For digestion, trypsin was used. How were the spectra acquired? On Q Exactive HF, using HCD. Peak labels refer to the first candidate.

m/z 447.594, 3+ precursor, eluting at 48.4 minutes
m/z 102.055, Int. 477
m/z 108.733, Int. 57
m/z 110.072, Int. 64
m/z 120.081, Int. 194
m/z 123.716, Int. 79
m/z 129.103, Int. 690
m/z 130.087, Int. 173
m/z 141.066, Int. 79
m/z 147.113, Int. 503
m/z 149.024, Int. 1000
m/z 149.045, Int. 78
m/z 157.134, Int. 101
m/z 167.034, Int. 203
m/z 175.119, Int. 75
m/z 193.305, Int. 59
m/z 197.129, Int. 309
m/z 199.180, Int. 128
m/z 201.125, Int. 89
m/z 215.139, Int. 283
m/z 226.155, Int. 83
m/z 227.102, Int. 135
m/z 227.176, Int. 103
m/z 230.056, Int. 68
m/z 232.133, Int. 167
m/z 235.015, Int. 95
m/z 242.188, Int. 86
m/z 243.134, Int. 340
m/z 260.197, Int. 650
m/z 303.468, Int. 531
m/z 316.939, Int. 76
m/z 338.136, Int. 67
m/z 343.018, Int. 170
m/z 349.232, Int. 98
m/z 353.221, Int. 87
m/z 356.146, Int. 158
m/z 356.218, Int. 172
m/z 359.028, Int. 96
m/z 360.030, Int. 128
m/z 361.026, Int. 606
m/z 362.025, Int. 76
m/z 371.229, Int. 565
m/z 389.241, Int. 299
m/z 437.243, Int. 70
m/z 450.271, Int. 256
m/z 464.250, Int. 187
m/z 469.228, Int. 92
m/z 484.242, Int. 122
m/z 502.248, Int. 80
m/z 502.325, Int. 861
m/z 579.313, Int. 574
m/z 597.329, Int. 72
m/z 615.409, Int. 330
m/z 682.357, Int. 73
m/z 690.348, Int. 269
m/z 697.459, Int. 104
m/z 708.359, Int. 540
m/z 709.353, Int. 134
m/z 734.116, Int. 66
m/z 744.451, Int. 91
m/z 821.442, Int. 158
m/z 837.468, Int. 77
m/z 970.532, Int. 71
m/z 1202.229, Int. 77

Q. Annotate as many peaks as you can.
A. 147.113 (y1 +K) | 260.197 (y2 +I) | 389.241 (y3 +E) | 502.325 (y4 +I) | 615.409 (y5 +L) | 744.451 (y6 +E) | 243.134 (b2 +EL) | 371.229 (b3 +K) | 597.329 (b5 +PE) | 129.103 (y1-H2O) | 130.087 (y1-NH3) | 242.188 (y2-H2O) | 353.221 (b3-H2O) | 450.271 (b4-H2O) | 579.313 (b5-H2O) | 708.359 (b6-H2O) | 821.442 (b7-H2O) | 102.055 (a1) | 215.139 (a2) | 199.180 (int(LI-CO)) | 226.155 (int(KP)) | 227.102 (int(PE)) | 227.176 (int(LI)) | 338.136 (int(PEE-H2O)) | 356.146 (int(PEE)) | 356.218 (int(ELI)) | 469.228 (int(PEEL)) | 484.242 (int(KPEE))

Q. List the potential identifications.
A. ELKPEELIEIK 99%